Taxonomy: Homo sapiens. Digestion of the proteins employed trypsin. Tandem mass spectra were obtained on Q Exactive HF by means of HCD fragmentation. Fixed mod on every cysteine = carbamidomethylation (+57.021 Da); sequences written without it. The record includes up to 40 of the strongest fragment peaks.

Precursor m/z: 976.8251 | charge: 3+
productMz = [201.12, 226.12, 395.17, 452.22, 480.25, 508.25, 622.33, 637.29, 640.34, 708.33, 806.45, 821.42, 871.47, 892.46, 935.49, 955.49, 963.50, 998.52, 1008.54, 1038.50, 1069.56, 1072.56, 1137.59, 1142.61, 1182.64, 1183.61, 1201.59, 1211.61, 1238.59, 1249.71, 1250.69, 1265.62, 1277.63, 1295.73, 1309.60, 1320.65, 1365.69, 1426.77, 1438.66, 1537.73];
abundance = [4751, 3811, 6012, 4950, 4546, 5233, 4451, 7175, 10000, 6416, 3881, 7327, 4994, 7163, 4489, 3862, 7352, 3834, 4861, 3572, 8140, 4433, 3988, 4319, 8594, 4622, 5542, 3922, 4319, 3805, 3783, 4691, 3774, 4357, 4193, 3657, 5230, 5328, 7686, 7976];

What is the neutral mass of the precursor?
It comes to 2927.453 Da, via (m/z − 1.00728) × 3.

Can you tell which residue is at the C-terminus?
K = lysine.

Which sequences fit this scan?
AADHLEALAAIEDFFLEHEALGISM[Oxidation]AK
Posterior probability: 0.99

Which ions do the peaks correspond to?
201.12 → y2-NH3
395.17 → b4
452.22 → y4
480.25 → a5
508.25 → b5
622.33 → y6
637.29 → b6
708.33 → b7
806.45 → y8
821.42 → b8
892.46 → b9
935.49 → y9
955.49 → p-CH4SO+++
963.50 → b10
1072.56 → y10
1137.59 → y21-H2O++
1201.59 → y11
1320.65 → b13